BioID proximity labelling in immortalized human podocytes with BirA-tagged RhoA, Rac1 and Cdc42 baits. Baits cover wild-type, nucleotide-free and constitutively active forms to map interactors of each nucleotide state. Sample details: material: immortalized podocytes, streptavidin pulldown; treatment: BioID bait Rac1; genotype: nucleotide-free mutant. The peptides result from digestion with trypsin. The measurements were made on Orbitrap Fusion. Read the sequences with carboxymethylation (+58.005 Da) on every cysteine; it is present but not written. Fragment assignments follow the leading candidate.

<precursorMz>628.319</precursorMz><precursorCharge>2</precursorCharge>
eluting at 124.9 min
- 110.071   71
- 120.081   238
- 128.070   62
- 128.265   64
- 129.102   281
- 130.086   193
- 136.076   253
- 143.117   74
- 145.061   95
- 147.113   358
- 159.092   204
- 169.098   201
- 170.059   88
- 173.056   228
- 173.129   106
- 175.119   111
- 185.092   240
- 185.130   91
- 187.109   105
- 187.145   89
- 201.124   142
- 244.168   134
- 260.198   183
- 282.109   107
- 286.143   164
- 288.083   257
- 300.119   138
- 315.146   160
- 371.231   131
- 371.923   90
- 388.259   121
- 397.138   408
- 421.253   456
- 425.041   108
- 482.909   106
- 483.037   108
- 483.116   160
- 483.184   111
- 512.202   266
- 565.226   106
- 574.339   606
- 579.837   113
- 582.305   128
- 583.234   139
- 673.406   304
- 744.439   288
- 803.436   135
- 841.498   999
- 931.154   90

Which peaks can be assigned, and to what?
mz,ion
147.113,y1 +K
260.198,y2 +L
388.259,y3 +Q
574.339,y4 +W
673.406,y5 +V
744.439,y6 +A
841.498,y7 +P
421.253,y7^2
128.070,b1 +(fo)-V
185.092,b2 +G
300.119,b3 +D
512.202,b5 +DP
583.234,b6 +A
129.102,y1-H2O
130.086,y1-NH3
371.231,y3-NH3
282.109,b3-H2O
397.138,b4-H2O
565.226,b6-H2O
145.061,int(GD-CO)
169.098,int(PA)
173.056,int(GD)
288.083,int(GDD)
315.146,int(WQ)
582.305,int(PAVWQ)
159.092,immonium W

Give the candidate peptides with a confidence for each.
(fo)-VGDDPAVWQLK
Estimated confidence: 90%

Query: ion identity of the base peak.
The ion y7 gives the peak at m/z 841.498; it corresponds to the last 7 residues (PAVWQLK), charge 1+.

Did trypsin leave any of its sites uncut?
The peptide contains none.

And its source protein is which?
Talin-1 (TLN1, Q9Y490), residues 2105 to 2115.